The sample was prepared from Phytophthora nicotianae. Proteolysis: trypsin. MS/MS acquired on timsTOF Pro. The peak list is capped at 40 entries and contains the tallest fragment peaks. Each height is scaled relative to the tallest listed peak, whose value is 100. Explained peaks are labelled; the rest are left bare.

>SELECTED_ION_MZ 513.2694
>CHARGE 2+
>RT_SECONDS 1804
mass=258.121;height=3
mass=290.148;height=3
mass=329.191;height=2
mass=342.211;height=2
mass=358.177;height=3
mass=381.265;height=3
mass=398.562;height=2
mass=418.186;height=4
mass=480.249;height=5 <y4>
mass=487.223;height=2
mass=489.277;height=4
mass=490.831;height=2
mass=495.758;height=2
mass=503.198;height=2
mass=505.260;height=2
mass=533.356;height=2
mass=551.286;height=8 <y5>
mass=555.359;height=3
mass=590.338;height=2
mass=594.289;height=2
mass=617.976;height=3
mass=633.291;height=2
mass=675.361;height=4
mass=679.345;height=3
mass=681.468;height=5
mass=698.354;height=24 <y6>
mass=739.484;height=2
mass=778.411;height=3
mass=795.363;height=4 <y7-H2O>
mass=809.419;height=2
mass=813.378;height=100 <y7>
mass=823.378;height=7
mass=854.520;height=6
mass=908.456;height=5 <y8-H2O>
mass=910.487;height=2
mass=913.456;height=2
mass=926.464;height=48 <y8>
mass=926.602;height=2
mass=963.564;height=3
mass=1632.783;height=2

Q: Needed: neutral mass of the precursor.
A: Take the m/z, subtract 1.00728, multiply what remains by 2, and you get 1024.524 Da.

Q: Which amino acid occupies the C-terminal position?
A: Lysine [K].

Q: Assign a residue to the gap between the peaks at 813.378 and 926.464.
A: Gap 113.086: leucine or isoleucine (L/I), residue mass 113.084.

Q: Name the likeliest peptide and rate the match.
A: VLDFAEGFK
Confidence: 0.99

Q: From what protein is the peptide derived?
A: V-SNARE coiled-coil homology domain-containing protein (L914_19051, W2MDZ3), residues 964 to 972 (other genes whose proteins hold it: 4).

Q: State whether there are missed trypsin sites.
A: No missed cleavages.

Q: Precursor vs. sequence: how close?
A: Computed m/z 513.2687, giving +1.3 ppm error.